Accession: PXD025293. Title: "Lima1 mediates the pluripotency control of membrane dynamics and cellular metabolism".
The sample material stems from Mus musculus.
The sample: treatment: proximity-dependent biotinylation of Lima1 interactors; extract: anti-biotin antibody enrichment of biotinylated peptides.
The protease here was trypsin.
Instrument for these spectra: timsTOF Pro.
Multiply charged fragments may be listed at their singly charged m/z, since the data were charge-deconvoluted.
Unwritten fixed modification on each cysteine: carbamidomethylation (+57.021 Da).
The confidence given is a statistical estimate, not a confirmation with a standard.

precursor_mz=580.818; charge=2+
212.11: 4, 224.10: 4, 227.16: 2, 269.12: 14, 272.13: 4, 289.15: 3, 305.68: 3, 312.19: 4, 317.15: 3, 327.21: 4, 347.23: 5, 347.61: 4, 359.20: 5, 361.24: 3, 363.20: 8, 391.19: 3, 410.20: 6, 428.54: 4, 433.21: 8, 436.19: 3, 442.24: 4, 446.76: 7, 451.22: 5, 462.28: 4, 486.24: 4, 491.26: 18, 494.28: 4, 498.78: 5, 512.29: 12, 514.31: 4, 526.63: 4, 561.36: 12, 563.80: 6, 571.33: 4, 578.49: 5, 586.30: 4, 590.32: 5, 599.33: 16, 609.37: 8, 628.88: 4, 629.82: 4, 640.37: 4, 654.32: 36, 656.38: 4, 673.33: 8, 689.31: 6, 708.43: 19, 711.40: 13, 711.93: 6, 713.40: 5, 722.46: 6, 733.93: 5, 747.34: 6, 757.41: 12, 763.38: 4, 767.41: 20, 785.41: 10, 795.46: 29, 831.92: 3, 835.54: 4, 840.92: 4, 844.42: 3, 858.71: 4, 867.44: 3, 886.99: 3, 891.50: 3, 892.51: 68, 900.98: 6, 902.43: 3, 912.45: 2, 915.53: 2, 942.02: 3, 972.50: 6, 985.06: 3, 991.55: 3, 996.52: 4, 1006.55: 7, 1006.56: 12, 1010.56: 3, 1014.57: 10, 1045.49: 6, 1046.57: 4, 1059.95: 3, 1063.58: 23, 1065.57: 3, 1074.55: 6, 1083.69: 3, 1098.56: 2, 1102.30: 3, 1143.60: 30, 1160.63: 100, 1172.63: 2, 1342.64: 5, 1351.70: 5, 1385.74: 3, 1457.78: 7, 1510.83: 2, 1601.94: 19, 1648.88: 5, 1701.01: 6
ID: PGNPSFTLSLK
Probability: 0.99
PTMs: none | Calculated mass: 1159.6237 Da | Matched intensity: 37% | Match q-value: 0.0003 | From protein: AP-1 complex subunit beta-1 (Ap1b1, O35643) | Position in protein: 913-923 | Taxon: Mus musculus | Precursor neutral mass: 1159.621 Da
Assignments:
- b3, 269.12
- y3, 347.23
- PSFT internal, 433.21
- b5-NH3, 436.19
- y8^2, 446.76
- y5, 561.36
- y6, 708.43
- y7, 795.46
- y8, 892.51
- b10-H2O, 996.52
- y9, 1006.56
- y10, 1063.58
- precursor, 1160.63